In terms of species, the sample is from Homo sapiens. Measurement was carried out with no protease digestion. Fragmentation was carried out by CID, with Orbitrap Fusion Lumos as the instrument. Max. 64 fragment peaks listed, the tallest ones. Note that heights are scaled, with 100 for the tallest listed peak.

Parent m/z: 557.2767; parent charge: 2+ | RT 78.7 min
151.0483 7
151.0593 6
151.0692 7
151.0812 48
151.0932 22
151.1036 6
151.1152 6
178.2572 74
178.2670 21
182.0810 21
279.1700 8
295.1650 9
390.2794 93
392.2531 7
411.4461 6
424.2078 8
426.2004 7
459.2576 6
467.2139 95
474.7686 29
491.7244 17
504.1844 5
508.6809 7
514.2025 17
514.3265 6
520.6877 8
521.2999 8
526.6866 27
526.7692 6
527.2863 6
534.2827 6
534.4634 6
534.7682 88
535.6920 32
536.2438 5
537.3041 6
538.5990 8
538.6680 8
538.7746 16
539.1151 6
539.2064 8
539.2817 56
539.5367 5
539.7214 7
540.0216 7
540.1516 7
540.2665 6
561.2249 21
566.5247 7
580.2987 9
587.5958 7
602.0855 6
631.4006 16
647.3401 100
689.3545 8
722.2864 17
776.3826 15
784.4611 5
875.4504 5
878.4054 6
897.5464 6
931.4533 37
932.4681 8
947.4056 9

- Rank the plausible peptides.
  SFVEALEVGY - 0.99

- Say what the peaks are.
  y1 = 182.0810, y4 = 467.2139, y5 = 580.2987, b6 = 647.3401, b7 = 776.3826, b8 = 875.4504, b9 = 932.4681

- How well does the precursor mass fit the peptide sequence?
  The expected m/z is 557.2768, making the error -0.1 ppm.